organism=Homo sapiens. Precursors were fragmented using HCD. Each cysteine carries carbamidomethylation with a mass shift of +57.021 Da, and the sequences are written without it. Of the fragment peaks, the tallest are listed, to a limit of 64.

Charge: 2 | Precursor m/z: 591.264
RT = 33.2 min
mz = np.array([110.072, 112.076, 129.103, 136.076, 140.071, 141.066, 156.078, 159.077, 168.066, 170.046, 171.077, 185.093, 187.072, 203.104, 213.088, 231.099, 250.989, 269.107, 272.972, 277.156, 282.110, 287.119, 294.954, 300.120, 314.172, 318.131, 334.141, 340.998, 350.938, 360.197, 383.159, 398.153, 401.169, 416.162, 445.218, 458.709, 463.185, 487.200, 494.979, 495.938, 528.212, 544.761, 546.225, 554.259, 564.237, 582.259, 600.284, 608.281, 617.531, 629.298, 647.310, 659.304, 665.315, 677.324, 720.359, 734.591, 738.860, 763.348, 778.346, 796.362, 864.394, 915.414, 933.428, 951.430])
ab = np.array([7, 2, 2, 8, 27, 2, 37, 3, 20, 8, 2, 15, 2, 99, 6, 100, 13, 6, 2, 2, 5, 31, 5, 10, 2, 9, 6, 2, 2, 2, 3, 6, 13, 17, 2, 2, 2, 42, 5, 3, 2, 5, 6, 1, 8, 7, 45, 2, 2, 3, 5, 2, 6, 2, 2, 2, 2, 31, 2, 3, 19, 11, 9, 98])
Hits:
- TESTYLAEMH	0.99
Modified residues: none
Chemical formula: C50H76N12O19S
Matched intensity: 75%
Backbone bonds with an ion: 8 of 9
From protein: Protein Aster-B (GRAMD1B, Q3KR37)
Location: 538-547
Species: Homo sapiens
Observed mass: 1180.513 Da
Residues the ladder does not order: T1-E2
Explained peaks:
110.072  imm H
136.076  imm Y
156.078  y1
203.104  a2
213.088  b2-H2O
231.099  b2
269.107  y2-H2O
277.156  YL internal
287.119  y2
300.120  b3-H2O
314.172  LAE internal
318.131  b3
398.153  y3-H2O
401.169  b4-H2O
416.162  y3
487.200  y4
564.237  b5-H2O
582.259  precursor-H2O²⁺
600.284  y5
677.324  b6-H2O
763.348  y6
864.394  y7
951.430  y8